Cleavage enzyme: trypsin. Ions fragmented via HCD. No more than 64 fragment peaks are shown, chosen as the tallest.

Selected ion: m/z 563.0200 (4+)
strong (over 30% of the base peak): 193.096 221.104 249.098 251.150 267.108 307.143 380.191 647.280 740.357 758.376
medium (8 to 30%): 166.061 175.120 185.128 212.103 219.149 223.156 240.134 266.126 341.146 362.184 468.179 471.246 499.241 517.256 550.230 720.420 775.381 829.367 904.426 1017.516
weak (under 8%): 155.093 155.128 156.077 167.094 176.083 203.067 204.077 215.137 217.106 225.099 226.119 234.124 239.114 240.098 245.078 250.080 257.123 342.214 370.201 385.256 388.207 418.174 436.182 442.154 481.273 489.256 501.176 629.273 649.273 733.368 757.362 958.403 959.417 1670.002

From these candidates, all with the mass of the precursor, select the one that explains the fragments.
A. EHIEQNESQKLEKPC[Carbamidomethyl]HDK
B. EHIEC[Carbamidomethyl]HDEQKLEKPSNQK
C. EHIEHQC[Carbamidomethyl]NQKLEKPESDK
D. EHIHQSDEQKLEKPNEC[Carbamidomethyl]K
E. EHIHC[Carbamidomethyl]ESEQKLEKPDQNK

D, peptide EHIHQSDEQKLEKPNEC[Carbamidomethyl]K. b and y ions matched to peaks: 2 for A, 3 for B, 2 for C, 10 for D and 3 for E.

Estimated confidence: almost certain
Labelled peaks: 307.14 y(2) | 436.18 y(3) | 550.23 y(4) | 647.28 y(5) | 775.38 y(6) | 904.43 y(7) | 1017.52 y(8) | 267.11 b(2) | 380.19 b(3) | 517.26 b(4) | 418.17 y(3)-H2O | 629.27 y(5)-H2O | 757.36 y(6)-H2O | 249.10 b(2)-H2O | 362.18 b(3)-H2O | 499.24 b(4)-H2O | 829.37 b(7)-H2O | 958.40 b(8)-H2O | 239.11 a(2) | 489.26 a(4) | 203.07 SD internal | 212.10 PN internal | 223.16 HI-CO internal | 245.08 DE internal | 251.15 HI internal | 266.13 HQ internal | 341.15 PNE internal | 388.21 HIH internal | 501.18 PNEC[Carbamidomethyl] internal